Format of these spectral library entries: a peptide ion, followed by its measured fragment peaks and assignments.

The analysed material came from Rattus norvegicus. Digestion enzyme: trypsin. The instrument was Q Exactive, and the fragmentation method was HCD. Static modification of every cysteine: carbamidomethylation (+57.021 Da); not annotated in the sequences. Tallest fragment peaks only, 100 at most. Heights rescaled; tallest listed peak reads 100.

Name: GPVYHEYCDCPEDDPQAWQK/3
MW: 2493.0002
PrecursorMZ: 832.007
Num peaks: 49
140.725 9
142.732 9
147.113 12 y1
175.120 12
199.108 16 int(PE-CO)
209.141 12
215.139 11
226.120 17 int(PQ)
227.104 26 int(PE)
257.162 15 y2-H2O
258.148 23 y2-NH3
275.173 15 y2
297.157 14 int(PQA)
300.794 28
317.220 21
342.131 20 int(PED)
355.073 12
385.175 32
430.311 9
457.161 29 int(PEDD)
461.257 31 y3
463.684 10
498.240 16
532.291 19 y4
554.272 22 b5
573.283 15
613.127 10
683.315 20 b6
718.376 20
722.354 11
757.400 100 y6
846.376 15 b7
872.427 14 y7
906.441 40
977.478 27
987.465 43 y8
1006.418 18 b8
1121.441 44 b9
1123.482 12
1132.535 17
1147.586 42
1213.548 47 y10
1214.573 13
1218.624 14
1253.477 18 a10
1281.484 38 b10
1305.663 12
1748.479 10
2075.648 13
Certainty: 0.99

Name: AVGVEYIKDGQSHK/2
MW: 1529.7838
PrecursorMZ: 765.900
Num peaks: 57
143.118 8 a2
147.113 5 y1
157.096 3
158.093 5
171.113 7 b2
175.119 13
191.581 5
191.601 8
195.349 2
200.139 3 a3
213.536 4
215.141 3
225.098 3
226.083 7
228.134 15 b3
245.124 6
262.151 100
284.173 3 y2
286.139 3 int(GVE)
299.209 7 a4
301.188 4
327.205 3 b4
339.770 2
357.177 3
360.151 4
371.205 3 y3
390.204 2
402.246 2
498.208 6
507.220 7
526.203 8
544.232 3
544.322 3
556.281 7 y5
637.328 12
653.304 3 y6-H2O
654.269 5
655.260 4
671.307 17 y6
704.401 3
748.361 38
749.348 6
756.829 5
760.394 5
770.290 4
799.400 14 y7
868.485 4
875.424 6
876.422 9
912.484 7 y8
975.504 4 b9
1003.479 8
1004.483 18
1075.547 8 y9
1204.592 8 y10
1205.615 4
1360.697 5 y12
Certainty: 0.99